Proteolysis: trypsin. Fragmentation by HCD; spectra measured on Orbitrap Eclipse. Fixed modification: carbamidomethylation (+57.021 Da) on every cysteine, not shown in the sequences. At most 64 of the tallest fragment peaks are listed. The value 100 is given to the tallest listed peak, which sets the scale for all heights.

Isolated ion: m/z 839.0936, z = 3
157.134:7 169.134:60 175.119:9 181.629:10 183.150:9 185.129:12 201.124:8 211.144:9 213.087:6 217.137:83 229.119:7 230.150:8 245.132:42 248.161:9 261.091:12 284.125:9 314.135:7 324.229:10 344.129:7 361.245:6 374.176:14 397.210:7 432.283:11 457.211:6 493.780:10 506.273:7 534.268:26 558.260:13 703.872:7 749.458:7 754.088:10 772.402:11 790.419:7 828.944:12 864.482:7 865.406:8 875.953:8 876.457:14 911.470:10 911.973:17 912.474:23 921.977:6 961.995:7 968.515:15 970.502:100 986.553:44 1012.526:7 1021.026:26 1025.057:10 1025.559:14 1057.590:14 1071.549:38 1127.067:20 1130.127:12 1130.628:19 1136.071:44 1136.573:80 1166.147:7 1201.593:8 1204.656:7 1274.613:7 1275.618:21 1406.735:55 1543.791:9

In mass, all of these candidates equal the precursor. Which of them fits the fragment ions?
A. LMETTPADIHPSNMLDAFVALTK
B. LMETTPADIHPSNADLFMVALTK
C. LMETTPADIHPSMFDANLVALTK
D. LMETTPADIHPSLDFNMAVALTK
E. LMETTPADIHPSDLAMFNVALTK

Answer A: LMETTPADIHPSNMLDAFVALTK. b and y ions that find a matching peak: 18 for A, 16 for B, 16 for C, 16 for D and 16 for E.

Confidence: confident
Fragment ions: {"y18²⁺": 970.50, "a2": 217.14, "y21²⁺ M+1": 1136.57, "y13": 1406.74, "y21²⁺": 1136.07, "b2": 245.13, "y20²⁺": 1071.55, "internal-PADIH": 534.27, "y19²⁺": 1021.03, "b12-H2O": 1275.62, "y21-H2O²⁺": 1127.07, "b3": 374.18, "b5-H2O": 558.26, "internal-ME": 261.09, "internal-AL": 185.13, "y15²⁺": 828.94, "y14²⁺": 772.40, "y4": 432.28, "y2": 248.16, "internal-PAD": 284.13, "y14": 1543.79, "y22²⁺": 1201.59, "y2-H2O": 230.15, "internal-DI-CO": 201.12, "internal-DI": 229.12, "y18-NH3²⁺": 962.00, "y13²⁺": 703.87, "y7": 749.46, "internal-AL-CO": 157.13, "internal-PADI": 397.21, "y8": 864.48, "y17²⁺": 921.98, "b4-H2O": 457.21, "y3": 361.25}